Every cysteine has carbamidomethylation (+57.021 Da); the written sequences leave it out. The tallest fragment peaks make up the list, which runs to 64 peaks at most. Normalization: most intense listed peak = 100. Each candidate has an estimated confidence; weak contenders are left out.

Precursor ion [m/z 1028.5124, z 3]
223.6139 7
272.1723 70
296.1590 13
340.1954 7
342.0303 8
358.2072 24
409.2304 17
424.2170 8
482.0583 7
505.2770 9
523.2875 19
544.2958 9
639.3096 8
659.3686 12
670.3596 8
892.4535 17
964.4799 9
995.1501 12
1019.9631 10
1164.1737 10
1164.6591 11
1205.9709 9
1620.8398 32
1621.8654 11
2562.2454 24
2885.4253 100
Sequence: (-17.03)-QSHAKSLEWIGVISTYNGNTSYNQKFK (prob. 60%)
Peak annotations: b16++ (892.4535) | b15 (1620.8398) | y25 (2885.4253)

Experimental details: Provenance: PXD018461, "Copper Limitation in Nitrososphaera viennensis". Biological source: Nitrososphaera viennensis EN76. Experimental condition: strain: EN76; material: cells; treatment: copper limitation (TETA chelator); time: 13 days; extract: TRIzol protein extract. Peptides were generated by digestion with trypsin. Acquisition was done on Q Exactive Plus. Charge deconvolution was applied to those fragments whose charge was readable.